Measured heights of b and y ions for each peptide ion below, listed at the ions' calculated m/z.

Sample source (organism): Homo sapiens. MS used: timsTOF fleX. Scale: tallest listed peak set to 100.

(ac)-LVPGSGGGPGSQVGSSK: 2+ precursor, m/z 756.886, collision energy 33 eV
[496.277, 42] (b5)
[610.320, 97] (b7)
[667.341, 48] (b8)
[692.357, 100] (y7)
[749.379, 96] (y8)
[1017.496, 76] (y12)

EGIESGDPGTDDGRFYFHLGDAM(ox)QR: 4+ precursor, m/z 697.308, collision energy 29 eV
[300.155, 96] (b3)
[472.224, 61] (y8^2+)
[521.250, 66] (y4)
[636.277, 100] (y5)
[693.298, 58] (y6)
[693.792, 14] (b14^2+)
[806.383, 41] (y7)
[807.386, 50] (y13^2+)
[864.899, 97] (y14^2+)
[922.413, 82] (y15^2+)
[943.441, 58] (y8)
[1049.974, 12] (y18^2+)

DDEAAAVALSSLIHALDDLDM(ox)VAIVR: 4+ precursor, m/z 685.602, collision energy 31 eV
[360.104, 62] (b3)
[557.377, 65] (y5)
[672.284, 65] (b7)
[704.412, 94] (y6)
[942.498, 51] (y17^2+)
[999.040, 100] (y18^2+)

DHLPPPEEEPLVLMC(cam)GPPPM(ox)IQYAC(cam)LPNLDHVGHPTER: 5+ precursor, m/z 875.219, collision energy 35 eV
[502.262, 84] (y4)
[560.283, 43] (b5)
[571.262, 100] (b10^2+)
[627.804, 97] (b11^2+)
[637.815, 48] (y11^2+)
[677.338, 89] (b12^2+)
[686.342, 39] (y12^2+)
[696.342, 42] (y6)
[733.880, 86] (b13^2+)
[742.884, 72] (y13^2+)
[786.378, 23] (b7)
[799.400, 72] (b14^2+)
[822.899, 68] (y14^2+)
[858.418, 58] (y15^2+)
[915.421, 40] (b8)
[939.949, 25] (y16^2+)
[1003.979, 68] (y17^2+)
[1004.979, 49] (b18^2+)
[1044.463, 42] (b9)
[1047.497, 25] (y9)
[1127.023, 32] (b20^2+)
[1183.565, 55] (b21^2+)
[1254.600, 57] (b11)
[1353.668, 38] (b12)
[1371.676, 39] (y12)

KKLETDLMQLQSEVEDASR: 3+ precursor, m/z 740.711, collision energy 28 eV
[448.215, 39] (y4)
[480.265, 65] (b8^2+)
[510.733, 100] (y9^2+)
[544.294, 80] (b9^2+)
[567.275, 45] (y10^2+)
[577.258, 77] (y5)
[600.836, 87] (b10^2+)
[631.305, 57] (y11^2+)
[664.866, 71] (b11^2+)
[676.326, 86] (y6)
[696.825, 57] (y12^2+)
[708.382, 80] (b12^2+)
[715.398, 10] (b6)
[772.903, 85] (b13^2+)
[805.369, 43] (y7)
[822.437, 76] (b14^2+)
[828.483, 52] (b7)
[892.401, 84] (y8)
[944.472, 52] (b16^2+)
[959.523, 59] (b8)
[1020.459, 33] (y9)
[1023.507, 50] (b18^2+)
[1087.582, 44] (b9)
[1133.543, 25] (y10)
[1200.666, 42] (b10)
[1261.602, 49] (y11)

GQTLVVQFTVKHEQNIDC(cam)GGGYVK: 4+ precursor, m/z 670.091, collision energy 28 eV
[400.219, 74] (b4)
[466.266, 45] (y4)
[499.287, 78] (b5)
[580.309, 70] (y6)
[740.340, 42] (y7)
[855.367, 96] (y8)
[902.936, 75] (y16^2+)
[969.508, 53] (b17^2+)
[976.470, 100] (y17^2+)
[1040.500, 72] (y18^2+)
[1090.034, 61] (y19^2+)
[1216.587, 70] (b22^2+)

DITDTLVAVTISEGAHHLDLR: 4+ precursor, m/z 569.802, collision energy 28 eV
[288.203, 73] (y2)
[403.230, 100] (y3)
[516.314, 36] (y4)
[567.786, 100] (y10^2+)
[624.328, 57] (y11^2+)
[653.373, 58] (y5)
[659.325, 11] (b6)
[674.852, 83] (y12^2+)
[724.386, 52] (y13^2+)
[758.393, 68] (b7)
[759.905, 71] (y14^2+)
[790.432, 26] (y6)
[809.439, 50] (y15^2+)
[865.981, 55] (y16^2+)
[918.490, 13] (y8)
[974.018, 40] (y18^2+)
[1047.533, 44] (y9)
[1134.565, 27] (y10)
[1348.697, 35] (y12)

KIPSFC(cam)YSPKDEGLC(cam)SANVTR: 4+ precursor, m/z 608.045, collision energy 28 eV
[242.186, 79] (b2)
[375.235, 35] (y3)
[404.193, 100] (y7^2+)
[489.245, 87] (y9^2+)
[489.278, 20] (y4)
[492.236, 52] (b8^2+)
[560.315, 52] (y5)
[647.347, 94] (y6)
[723.854, 83] (y13^2+)
[755.356, 91] (b13^2+)
[767.370, 32] (y14^2+)
[807.378, 38] (y7)
[811.898, 47] (b14^2+)
[891.913, 48] (b15^2+)
[983.466, 79] (b8)
[1323.640, 35] (b11)

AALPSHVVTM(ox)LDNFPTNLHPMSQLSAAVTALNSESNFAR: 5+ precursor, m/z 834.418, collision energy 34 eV
[393.224, 33] (y3)
[507.267, 23] (y4)
[512.268, 64] (b10^2+)
[519.254, 56] (y9^2+)
[594.299, 36] (y5)
[626.324, 40] (b12^2+)
[683.345, 84] (b13^2+)
[690.349, 66] (y13^2+)
[723.342, 47] (y6)
[756.879, 47] (b14^2+)
[775.446, 37] (b8)
[810.374, 32] (y7)
[825.926, 38] (y16^2+)
[876.494, 14] (b9)
[912.951, 40] (b17^2+)
[924.417, 100] (y8)
[1023.529, 29] (b10)
[1037.501, 31] (y9)
[1108.538, 37] (y10)
[1152.069, 18] (b21^2+)
[1195.585, 38] (b22^2+)
[1209.586, 36] (y11)
[1251.640, 58] (b12)
[1259.615, 23] (b23^2+)
[1308.654, 27] (y12)
[1365.683, 25] (b13)
[1512.752, 21] (b14)

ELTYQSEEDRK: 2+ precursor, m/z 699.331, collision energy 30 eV
[303.214, 100] (y2)
[418.241, 74] (y3)
[507.245, 80] (b4)
[547.283, 34] (y4)
[635.304, 83] (b5)
[676.326, 53] (y5)
[722.336, 49] (b6)
[763.358, 95] (y6)
[891.417, 76] (y7)
[980.421, 91] (b8)
[1054.480, 29] (y8)
[1095.448, 30] (b9)
[1155.528, 13] (y9)
[1251.549, 24] (b10)

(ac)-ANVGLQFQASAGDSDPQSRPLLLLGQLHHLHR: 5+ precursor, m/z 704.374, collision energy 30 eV
[327.166, 100] (b3)
[384.188, 88] (b4)
[562.321, 38] (y4)
[625.330, 37] (b6)
[997.544, 45] (y8)
[1008.092, 47] (y17^2+)